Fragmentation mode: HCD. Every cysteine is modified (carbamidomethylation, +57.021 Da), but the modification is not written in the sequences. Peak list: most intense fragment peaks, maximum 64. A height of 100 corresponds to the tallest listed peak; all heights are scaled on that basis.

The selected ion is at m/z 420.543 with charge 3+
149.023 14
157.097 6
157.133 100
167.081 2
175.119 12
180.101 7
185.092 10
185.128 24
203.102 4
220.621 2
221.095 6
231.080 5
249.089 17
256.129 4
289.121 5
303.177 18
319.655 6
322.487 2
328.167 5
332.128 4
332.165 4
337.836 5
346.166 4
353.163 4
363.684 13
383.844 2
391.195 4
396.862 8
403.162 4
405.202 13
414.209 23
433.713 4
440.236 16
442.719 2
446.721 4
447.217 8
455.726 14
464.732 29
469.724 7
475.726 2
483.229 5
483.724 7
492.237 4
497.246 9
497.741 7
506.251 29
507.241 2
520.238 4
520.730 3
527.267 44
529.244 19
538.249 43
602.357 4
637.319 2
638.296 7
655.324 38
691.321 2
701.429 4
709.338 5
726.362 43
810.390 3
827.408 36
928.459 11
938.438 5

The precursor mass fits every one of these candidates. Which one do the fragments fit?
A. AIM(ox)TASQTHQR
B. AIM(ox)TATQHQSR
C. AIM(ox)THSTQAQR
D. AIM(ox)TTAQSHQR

D

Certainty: firm
Annotation: {"a2": 157.133, "y4": 527.267, "y9(2+)": 538.249, "y6": 726.362, "y5": 655.324, "y7": 827.408, "y8(2+)": 464.732, "y9-CH4SO(2+)": 506.251, "b2": 185.128, "y7(2+)": 414.209, "y9-H2O(2+)": 529.244, "y2": 303.177, "int(M(ox)T)": 249.089, "y3": 440.236, "y8-H2O(2+)": 455.726, "y6(2+)": 363.684, "y7-H2O(2+)": 405.202, "y1": 175.119, "y8": 928.459, "int(TT-H2O)": 185.092, "y10(3+)": 396.862, "y5-NH3": 638.296, "int(M(ox)T-CO)": 221.095, "y5-NH3(2+)": 319.655, "y6-NH3": 709.338, "int(M(ox)T-H2O)": 231.080, "y5(2+)": 328.167, "int(TT)": 203.102, "b3": 332.165, "y7-NH3": 810.390, "y5-H2O": 637.319, "y3(2+)": 220.621}